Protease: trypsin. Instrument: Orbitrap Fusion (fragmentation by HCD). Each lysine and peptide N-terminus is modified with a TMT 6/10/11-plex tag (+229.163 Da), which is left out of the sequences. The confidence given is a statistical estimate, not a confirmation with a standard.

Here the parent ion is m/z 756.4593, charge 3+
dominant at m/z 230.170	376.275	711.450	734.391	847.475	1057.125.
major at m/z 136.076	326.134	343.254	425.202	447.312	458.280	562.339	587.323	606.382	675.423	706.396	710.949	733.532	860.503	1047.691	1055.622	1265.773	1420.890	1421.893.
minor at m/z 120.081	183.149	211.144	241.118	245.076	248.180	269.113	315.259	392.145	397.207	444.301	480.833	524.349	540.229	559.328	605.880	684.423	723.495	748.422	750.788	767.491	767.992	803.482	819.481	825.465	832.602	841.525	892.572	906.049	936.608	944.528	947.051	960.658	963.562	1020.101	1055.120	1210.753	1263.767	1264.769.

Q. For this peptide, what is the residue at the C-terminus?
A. Lysine, i.e. K.

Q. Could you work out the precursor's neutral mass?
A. 2266.356 Da, calculated as (m/z − 1.00728) × 3.

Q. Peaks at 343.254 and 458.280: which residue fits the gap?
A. The peaks are 115.026 apart, matching aspartate (D) with residue mass 115.027.

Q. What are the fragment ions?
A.
  376.275 y1
  733.532 y2
  832.602 y3
  960.658 y4
  480.833 y4^2+
  1047.691 y5
  524.349 y5^2+
  1210.753 y6
  605.880 y6^2+
  1420.890 y8
  710.949 y8^2+
  767.491 y9^2+
  343.254 b1
  458.280 b2
  587.323 b3
  734.391 b4
  847.475 b5
  944.528 b6
  315.259 a1
  559.328 a3
  706.396 a4
  819.481 a5
  750.788 prec-NH3^3+
  183.149 internal LP-CO
  211.144 internal LP
  245.076 internal DE
  392.145 internal DEF
  120.081 immonium F
  136.076 immonium Y
  230.170 cleaved tag
  767.992 y9^2+ iso1
  1421.893 y8 iso1

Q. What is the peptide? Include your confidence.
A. LDEFLPIYSQVKK (99%)

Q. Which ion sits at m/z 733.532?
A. The signal at m/z 733.532 corresponds to y2, namely the last 2 residues (KK), charge 1+.

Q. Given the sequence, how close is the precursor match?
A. Calculated m/z: 756.4588; error: +0.7 ppm.

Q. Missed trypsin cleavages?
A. 1 altogether: after K12.